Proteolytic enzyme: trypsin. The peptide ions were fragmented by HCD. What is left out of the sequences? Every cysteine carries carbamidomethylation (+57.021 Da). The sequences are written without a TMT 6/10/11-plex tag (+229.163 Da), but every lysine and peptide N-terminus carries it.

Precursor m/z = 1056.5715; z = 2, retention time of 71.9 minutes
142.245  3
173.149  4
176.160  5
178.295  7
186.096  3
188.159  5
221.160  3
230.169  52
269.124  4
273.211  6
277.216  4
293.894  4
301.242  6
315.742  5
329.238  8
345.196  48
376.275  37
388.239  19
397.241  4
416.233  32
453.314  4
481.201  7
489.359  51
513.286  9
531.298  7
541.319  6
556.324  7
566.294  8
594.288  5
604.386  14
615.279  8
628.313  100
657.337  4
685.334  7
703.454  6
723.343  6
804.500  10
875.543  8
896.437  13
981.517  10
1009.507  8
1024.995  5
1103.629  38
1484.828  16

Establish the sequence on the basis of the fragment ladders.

From precursor m/z 1056.5715 and charge 2+, the neutral mass comes to 2111.128 Da.

Beginning at water plus a proton (19.018), read the y ions from the C-terminus:
y1 376.275: +357.257 = K(+229.16)
y2 489.359: +113.084 = L/I
y3 604.386: +115.027 = D
y4 703.454: +99.068 = V
y5 804.500: +101.046 = T
y6 875.543: +71.043 = A
y8 1103.629: +228.086 = tentatively M + P, or N + N, order unknown
y ion 1484.828: +381.199 = a gap of unknown composition
Remainder from the last y ion to MH+: 627.31 = a gap of unknown composition

Start at 1.007 (a proton) and follow the b series from the N-terminus:
b1 345.196: +344.189 = D with the terminal +229.16
b2 416.233: +71.037 = A
b3 513.286: +97.053 = P
b4 628.313: +115.027 = maybe D
b5 685.334: +57.021 = G
b7 896.437: +211.103 = tentatively N + P, order unknown
b8 1009.507: +113.070 = L/I

Combined: DAP[115.027]G[211.103]L[228.086]ATVDLK. These steps give only the mass of each gap. Read L as L or I.

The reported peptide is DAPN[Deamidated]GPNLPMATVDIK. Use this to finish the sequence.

N[Deamidated] weighs 115.027, for the gap of 115.027.
PN weighs 211.096, for the gap of 211.103.
PM weighs 228.093, for the gap of 228.086.
Its calculated mass is 2111.134 Da, and the precursor gives 2111.128.

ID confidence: very high
Identified fragments: 628.31: b4, 230.17: intact tag, 489.36: y2, 345.20: b1, 1103.63: y8, 376.28: y1, 416.23: b2, 388.24: a2, 1484.83: y12, 604.39: y3, 896.44: b7, 981.52: a8, 804.50: y5, 513.29: b3, 875.54: y6, 615.28: PMATVD internal, 1009.51: b8, 685.33: b5, 481.20: PN[Deamidated]GPN internal, 703.45: y4, 594.29: PN[Deamidated]GPNL internal, 657.34: a5, 269.12: GPN internal